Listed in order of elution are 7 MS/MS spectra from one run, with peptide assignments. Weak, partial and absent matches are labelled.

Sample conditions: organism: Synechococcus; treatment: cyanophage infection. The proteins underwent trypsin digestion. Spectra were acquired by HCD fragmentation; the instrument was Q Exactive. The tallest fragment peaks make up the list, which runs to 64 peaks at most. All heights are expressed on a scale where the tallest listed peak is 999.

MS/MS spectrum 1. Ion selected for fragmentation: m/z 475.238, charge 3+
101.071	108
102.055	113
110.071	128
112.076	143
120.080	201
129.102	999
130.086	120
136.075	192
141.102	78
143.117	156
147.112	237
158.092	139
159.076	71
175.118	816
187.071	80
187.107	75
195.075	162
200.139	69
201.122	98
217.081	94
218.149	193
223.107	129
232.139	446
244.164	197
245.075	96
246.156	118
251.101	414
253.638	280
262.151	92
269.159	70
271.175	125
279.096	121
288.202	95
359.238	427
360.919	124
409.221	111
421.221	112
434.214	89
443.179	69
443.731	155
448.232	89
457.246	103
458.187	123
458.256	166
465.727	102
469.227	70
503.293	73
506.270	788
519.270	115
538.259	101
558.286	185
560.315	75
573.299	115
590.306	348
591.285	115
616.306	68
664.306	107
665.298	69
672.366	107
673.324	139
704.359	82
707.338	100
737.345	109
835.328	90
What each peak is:
m/z 175.12: y1 +R
m/z 246.16: y2 +A
m/z 409.22: y3 +Y
m/z 506.27: y4 +P
m/z 253.64: y4^2
m/z 158.09: y1-NH3
m/z 110.07: imm H
m/z 120.08: imm F
m/z 136.08: imm Y
Assignment: NSNHSTFKPYAR as its M+2 isotope
Probability correct: 45%
Lower-ranked matches: something unlisted, probability 55%

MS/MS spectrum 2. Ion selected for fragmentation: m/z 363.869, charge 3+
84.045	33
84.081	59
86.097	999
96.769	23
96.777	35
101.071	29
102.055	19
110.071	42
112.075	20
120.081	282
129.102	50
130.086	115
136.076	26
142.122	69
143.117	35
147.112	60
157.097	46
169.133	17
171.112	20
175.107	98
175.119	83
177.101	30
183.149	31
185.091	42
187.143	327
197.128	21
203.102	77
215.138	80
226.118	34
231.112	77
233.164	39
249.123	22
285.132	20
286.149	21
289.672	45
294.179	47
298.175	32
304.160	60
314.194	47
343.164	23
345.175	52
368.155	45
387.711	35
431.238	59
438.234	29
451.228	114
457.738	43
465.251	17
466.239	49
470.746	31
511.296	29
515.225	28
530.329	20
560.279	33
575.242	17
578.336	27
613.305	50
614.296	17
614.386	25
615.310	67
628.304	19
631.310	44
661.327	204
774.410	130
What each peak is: no assignments
Assignment: none found

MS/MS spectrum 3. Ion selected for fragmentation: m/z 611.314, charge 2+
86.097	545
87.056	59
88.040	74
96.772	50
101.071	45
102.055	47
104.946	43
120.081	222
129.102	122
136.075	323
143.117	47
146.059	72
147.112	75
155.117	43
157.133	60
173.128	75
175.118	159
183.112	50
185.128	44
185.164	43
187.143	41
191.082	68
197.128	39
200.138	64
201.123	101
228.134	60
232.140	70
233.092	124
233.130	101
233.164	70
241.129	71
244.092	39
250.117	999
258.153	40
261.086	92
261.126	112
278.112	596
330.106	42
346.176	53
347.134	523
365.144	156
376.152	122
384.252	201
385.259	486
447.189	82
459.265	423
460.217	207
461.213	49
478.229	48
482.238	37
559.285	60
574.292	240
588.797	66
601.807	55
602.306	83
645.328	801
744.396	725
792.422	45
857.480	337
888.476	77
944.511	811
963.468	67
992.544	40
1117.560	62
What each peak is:
m/z 175.12: y1 +R
m/z 232.14: y2 +G
m/z 459.27: y5 +GGI
m/z 574.29: y6 +D
m/z 645.33: y7 +A
m/z 744.40: y8 +V
m/z 857.48: y9 +L
m/z 944.51: y10 +S
m/z 278.11: b2 +NY
m/z 365.14: b3 +S
m/z 478.23: b4 +L
m/z 261.09: b2-NH3
m/z 347.13: b3-H2O
m/z 460.22: b4-H2O
m/z 559.29: b5-H2O
m/z 87.06: a1
m/z 250.12: a2
m/z 602.31: precursor-H2O^2
m/z 173.13: internal SL-CO
m/z 183.11: internal SL-H2O
m/z 201.12: internal SL
m/z 228.13: internal GGI
m/z 244.09: internal ADG
m/z 86.10: imm L/I
m/z 88.04: imm D
m/z 136.08: imm Y
Assignment: NYSLVADGGIGR
Probability correct: 99%
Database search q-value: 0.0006

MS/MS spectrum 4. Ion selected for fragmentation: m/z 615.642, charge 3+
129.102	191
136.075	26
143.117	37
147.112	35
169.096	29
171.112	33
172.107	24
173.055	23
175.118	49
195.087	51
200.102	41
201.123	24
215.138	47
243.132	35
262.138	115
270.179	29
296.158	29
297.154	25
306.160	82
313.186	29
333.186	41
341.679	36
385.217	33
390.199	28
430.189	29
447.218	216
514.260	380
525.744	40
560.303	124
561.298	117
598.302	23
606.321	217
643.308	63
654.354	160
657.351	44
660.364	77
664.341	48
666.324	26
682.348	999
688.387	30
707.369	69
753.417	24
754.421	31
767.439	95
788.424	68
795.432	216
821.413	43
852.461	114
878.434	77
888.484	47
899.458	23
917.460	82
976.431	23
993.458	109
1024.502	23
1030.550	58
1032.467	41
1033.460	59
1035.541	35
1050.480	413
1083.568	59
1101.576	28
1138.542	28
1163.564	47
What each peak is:
m/z 147.11: y1 +K
m/z 606.32: y6
m/z 1050.48: y10
m/z 525.74: y10^2
m/z 1163.56: y11 +I
m/z 666.32: y13^2 +GE(-18.01)
m/z 171.11: b2 +LG
m/z 682.35: b7
m/z 341.68: b7^2
m/z 795.43: b8 +I
m/z 129.10: y1-H2O
m/z 1032.47: y10-H2O
m/z 1033.46: y10-NH3
m/z 664.34: b7-H2O
m/z 143.12: a2
m/z 654.35: a7
m/z 767.44: a8
m/z 215.14: internal IE-CO
m/z 243.13: internal IE
m/z 297.15: internal KGE(-18.01)
Assignment: LGSQKGE(-18.01)IEADEAAM(+15.99)IGK
Probability correct: 25%
Lower-ranked matches: LGS(-18.01)QKGEIEADEAAM(+15.99)IGK, probability 15%; something unlisted, probability 60%
The site of the modification is ambiguous.

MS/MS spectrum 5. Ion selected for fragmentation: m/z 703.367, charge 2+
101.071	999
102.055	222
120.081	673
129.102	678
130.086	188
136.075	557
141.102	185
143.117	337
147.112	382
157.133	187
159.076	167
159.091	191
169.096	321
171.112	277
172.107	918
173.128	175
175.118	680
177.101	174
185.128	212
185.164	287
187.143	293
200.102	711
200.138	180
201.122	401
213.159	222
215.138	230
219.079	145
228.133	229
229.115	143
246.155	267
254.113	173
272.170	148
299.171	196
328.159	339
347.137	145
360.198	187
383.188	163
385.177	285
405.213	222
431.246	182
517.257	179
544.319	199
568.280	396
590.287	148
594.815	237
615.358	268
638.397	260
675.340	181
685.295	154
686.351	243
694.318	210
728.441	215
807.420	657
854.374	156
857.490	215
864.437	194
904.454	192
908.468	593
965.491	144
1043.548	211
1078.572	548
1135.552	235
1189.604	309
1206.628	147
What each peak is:
m/z 147.11: y1 +K
m/z 807.42: y7
m/z 908.47: y8 +T
m/z 1078.57: y10 +GI
m/z 1206.63: y11 +Q
m/z 200.10: b2 +(+57.02)-AA
m/z 328.16: b3 +Q
m/z 385.18: b4 +G
m/z 129.10: y1-H2O
m/z 130.09: y1-NH3
m/z 1189.60: y11-NH3
m/z 594.82: y11-H2O^2
m/z 101.07: a1
m/z 172.11: a2
m/z 299.17: internal QGI
m/z 120.08: imm F
Assignment: (+57.02)-AAQGITPFTDLSK
Probability correct: 70%
Lower-ranked matches: something unlisted, probability 30%

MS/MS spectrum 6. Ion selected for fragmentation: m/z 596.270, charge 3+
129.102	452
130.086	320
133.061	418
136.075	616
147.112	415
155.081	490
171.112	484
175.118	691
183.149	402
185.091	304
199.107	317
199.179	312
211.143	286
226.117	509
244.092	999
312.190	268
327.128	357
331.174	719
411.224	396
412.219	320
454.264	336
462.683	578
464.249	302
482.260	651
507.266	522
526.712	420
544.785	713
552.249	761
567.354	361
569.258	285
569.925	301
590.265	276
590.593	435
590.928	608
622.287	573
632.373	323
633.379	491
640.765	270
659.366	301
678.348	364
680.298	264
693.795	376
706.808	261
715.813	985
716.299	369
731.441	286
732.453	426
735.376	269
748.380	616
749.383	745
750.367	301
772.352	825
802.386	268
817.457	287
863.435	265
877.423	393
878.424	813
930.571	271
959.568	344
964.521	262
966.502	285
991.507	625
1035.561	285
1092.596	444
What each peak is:
m/z 175.12: y1 +R
m/z 507.27: y4 +QFG
m/z 622.29: y5 +D
m/z 735.38: y6 +I
m/z 863.44: y7 +Q
m/z 680.30: y11^2
m/z 715.81: y12^2 +A
m/z 772.35: y13^2 +I
m/z 244.09: b2 +DQ
m/z 706.81: y12-H2O^2
m/z 590.27: precursor-H2O^3
m/z 590.59: precursor-NH3^3
m/z 590.93: precursor-NH3^3 M+1
Assignment: DQIATEIDQIDQFGR, carrying a potassium ion in place of a proton (+37.956 Da) at an undetermined site
Probability correct: 90%

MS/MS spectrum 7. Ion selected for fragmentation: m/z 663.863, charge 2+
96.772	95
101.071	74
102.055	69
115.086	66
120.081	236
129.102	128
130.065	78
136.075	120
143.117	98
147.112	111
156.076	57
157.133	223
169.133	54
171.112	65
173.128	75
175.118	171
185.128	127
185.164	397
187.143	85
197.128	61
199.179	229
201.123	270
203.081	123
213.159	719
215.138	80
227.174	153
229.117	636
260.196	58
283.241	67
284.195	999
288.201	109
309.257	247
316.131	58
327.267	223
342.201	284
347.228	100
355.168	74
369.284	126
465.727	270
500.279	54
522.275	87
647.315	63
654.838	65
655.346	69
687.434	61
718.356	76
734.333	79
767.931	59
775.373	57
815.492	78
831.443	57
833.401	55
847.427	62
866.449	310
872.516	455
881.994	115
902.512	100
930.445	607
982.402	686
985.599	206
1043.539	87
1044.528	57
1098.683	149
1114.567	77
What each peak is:
m/z 156.08: y1 +H
m/z 355.17: y4 +AAG
m/z 833.40: y8
m/z 930.45: y9 +P
m/z 465.73: y9^2
m/z 1043.54: y10 +I
m/z 1114.57: y11 +A
m/z 213.16: b2 +VL
m/z 284.20: b3 +A
m/z 866.45: y9-CH4SO
m/z 185.16: a2
m/z 655.35: precursor-NH3^2
m/z 316.13: internal PAM(+15.99)
m/z 647.32: internal PAM(+15.99)LFA
m/z 120.08: imm F
Assignment: VLAIPAM(+15.99)LFAAGH
Probability correct: 99%
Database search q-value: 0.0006